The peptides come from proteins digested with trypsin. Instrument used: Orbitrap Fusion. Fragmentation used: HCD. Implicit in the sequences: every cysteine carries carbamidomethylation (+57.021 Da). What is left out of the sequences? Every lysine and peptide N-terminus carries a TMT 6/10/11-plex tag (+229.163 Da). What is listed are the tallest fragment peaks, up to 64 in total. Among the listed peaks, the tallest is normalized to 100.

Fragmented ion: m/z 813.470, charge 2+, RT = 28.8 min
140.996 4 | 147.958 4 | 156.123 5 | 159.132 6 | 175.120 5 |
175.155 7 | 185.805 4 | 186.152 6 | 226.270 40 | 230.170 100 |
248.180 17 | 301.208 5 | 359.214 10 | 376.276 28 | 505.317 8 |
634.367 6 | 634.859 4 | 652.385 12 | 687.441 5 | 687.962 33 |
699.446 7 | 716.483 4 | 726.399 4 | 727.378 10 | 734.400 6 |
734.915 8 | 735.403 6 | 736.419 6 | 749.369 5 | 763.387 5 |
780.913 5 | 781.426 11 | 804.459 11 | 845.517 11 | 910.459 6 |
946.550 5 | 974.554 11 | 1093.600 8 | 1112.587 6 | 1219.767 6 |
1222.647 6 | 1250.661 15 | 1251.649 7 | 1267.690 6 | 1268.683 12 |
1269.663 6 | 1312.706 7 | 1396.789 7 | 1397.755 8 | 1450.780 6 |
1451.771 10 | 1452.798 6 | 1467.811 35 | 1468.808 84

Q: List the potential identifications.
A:
- EKEEFEK [0.99]

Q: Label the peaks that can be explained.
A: [(230.170, "whole tag"), (359.214, "b(1)"), (376.276, "y(1)"), (505.317, "y(2)"), (634.367, "y(6)++"), (652.385, "y(3)"), (699.446, "b(2)-NH3"), (781.426, "y(4)"), (804.459, "precursor-H2O++"), (845.517, "b(3)"), (910.459, "y(5)"), (974.554, "b(4)"), (1250.661, "b(6)")]